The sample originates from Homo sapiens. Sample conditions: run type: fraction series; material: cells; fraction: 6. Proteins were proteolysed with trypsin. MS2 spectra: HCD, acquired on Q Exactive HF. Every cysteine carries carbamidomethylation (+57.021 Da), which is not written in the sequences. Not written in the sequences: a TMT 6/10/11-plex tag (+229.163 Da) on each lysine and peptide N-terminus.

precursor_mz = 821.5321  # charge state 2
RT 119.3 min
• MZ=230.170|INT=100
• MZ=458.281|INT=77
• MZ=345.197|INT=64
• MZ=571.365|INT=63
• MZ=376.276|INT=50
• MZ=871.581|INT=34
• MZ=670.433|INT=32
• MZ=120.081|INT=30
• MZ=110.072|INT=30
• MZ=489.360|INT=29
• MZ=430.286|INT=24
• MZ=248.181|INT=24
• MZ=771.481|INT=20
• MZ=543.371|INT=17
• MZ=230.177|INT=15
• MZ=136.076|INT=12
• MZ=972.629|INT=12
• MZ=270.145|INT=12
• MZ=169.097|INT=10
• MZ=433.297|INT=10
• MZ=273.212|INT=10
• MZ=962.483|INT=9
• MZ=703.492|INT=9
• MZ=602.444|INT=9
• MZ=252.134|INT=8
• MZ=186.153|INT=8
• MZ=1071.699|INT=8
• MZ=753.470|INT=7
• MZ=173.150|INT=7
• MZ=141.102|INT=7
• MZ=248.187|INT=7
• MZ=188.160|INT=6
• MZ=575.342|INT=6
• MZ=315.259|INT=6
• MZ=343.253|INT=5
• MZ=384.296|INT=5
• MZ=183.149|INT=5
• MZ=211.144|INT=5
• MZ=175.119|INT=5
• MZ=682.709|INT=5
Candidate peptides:
1) DLIVTPATILK: 0.99
Modified residues: only the fixed ones | Chemical formula: C71[13C]8H138N14[15N]2O20 | Calculated mass: 1641.0482 Da | Precursor mass error: +0.9 ppm | Share of listed intensity explained: 74% | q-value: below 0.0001 | Source protein: Branched-chain-amino-acid aminotransferase, cytosolic (BCAT1, P54687) | Location: 29-39 | Observed mass: 1641.050 Da | Order not fixed by the main ion series: P6-A7
What each peak is: [(230.17, "tag ion"), (458.28, "b2"), (345.20, "b1"), (571.37, "b3"), (376.28, "y1"), (871.58, "y6"), (670.43, "b4"), (489.36, "y2"), (430.29, "a2"), (771.48, "b5"), (543.37, "a3"), (972.63, "y7"), (270.15, "internal TPA"), (169.10, "internal PA"), (703.49, "y4"), (602.44, "y3"), (252.13, "internal TPA-18"), (1071.70, "y8"), (753.47, "b5-18"), (141.10, "internal PA-28")]